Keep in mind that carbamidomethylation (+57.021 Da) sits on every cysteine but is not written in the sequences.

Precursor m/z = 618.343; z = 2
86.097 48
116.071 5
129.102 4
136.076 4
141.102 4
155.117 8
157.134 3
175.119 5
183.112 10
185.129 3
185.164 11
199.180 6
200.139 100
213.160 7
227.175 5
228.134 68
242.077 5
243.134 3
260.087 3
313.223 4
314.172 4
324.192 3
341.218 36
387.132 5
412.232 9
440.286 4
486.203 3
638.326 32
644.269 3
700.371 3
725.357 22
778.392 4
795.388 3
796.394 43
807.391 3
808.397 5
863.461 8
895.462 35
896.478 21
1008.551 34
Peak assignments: y3+ +CVK(+6) (412.232) | y5+ +PE (638.326) | y6+ +S (725.357) | y7+ +A (796.394) | y8+ +V (895.462) | y9+ +L (1008.551) | b2+ +NI (228.134) | b3+ +L (341.218) | b4+ +V (440.286) | y7-H2O+ (778.392) | b3-NH3+ (324.192) | a2+ (200.139) | a3+ (313.223) | internal-LV-CO (185.164) | internal-IL-CO (199.180) | internal-LV (213.160) | internal-IL (227.175) | internal-PEC (387.132) | internal-PECV (486.203) | immonium L/I (86.097)
First choice: NILVASPECVK(+6) - near certain
Modified residues: a heavy SILAC label on K11
Molecular formula: C47[13C]6H92N14O17S
Intensity explained: 82%
Backbone bonds with an ion: 6 of 10
Organism: Mus musculus
Neutral mass: 1234.671 Da

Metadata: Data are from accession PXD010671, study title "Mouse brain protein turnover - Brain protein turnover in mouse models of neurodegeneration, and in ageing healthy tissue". Sample species: Mus musculus. Experimental condition: medium: heavy lysine (13C6-lysine) diet. The digest was prepared with trypsin. The mass spectrometer used was Q Exactive, with HCD as the fragmentation method.